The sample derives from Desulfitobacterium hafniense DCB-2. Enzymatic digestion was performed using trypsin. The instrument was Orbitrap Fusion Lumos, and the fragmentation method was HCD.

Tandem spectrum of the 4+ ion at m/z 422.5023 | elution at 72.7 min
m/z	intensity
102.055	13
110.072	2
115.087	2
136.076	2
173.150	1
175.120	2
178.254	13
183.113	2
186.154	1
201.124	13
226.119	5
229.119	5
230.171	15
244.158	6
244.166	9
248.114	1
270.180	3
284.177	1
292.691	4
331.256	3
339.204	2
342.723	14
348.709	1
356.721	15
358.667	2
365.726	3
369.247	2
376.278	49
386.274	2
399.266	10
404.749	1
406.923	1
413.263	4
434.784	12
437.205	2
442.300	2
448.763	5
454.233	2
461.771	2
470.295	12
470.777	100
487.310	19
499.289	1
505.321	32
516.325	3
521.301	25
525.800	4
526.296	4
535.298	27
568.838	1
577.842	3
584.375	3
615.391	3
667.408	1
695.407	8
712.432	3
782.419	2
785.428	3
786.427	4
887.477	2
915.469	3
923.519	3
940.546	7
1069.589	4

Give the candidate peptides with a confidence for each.
[TMT6plex]-RTPQLDELEK[TMT6plex]
Posterior probability: 99%

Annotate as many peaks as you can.
102.055 Imm-E, 201.124 int. LD-CO, 226.119 int. PQ, 229.119 int. LD, 230.171 intact tag, 244.158 y2-H2O^2, 244.166 b2^2, 284.177 b3-NH3^2, 292.691 b3^2, 339.204 int. PQL, 356.721 b4^2, 376.278 y1, 386.274 b1, 404.749 b5-NH3^2, 413.263 b5^2, 454.233 int. PQLD, 461.771 b6-H2O^2, 470.295 b2-NH3, 470.777 b6^2, 487.310 y2-H2O, 505.321 y2, 526.296 b7-H2O^2, 535.298 b7^2, 584.375 b3, 695.407 b4-NH3, 712.432 b4, 923.519 b6-NH3, 940.546 b6, 1069.589 b7

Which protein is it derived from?
Sulfite reductase, dissimilatory-type alpha subunit (Dhaf_0252, B8G0Q1), residues 5 to 14.

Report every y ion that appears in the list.
y1 and y2.

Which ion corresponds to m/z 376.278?
m/z: 376.278 | Ion: y1 | Description: the last residue (K), charge 1+

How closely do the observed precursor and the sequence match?
The expected m/z is 422.5002, making the error +4.9 ppm.